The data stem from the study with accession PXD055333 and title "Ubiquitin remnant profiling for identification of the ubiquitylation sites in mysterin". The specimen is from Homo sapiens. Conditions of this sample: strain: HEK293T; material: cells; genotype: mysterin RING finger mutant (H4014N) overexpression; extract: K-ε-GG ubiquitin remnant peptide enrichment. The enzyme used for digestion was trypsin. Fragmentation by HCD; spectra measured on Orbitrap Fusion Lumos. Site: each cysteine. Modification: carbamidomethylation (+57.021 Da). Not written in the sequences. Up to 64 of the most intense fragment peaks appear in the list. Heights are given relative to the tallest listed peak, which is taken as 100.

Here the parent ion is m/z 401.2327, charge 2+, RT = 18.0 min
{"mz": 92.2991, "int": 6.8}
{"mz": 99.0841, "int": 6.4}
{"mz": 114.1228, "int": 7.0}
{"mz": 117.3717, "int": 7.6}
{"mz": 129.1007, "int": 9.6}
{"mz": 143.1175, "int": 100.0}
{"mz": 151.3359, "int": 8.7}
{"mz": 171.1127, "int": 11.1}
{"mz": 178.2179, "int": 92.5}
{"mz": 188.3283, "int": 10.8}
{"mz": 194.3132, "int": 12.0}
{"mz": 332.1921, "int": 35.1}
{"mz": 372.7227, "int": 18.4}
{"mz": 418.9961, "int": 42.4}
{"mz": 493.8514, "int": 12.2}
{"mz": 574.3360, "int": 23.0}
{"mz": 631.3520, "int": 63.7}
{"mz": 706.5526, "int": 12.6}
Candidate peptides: {"GLGK(gg)GGAK": "98%"}
Modified residues: a diglycine remnant of ubiquitin on K4
Theoretical neutral mass: 800.4505 Da
Precursor error: +0.5 ppm
Precursor neutral mass: 800.451 Da
Order taken from the database: G5-K8
Labelled peaks:
332.19  y4
574.34  y5
631.35  y6
372.72  y7^2+
171.11  b2
129.10  y1-18
143.12  a2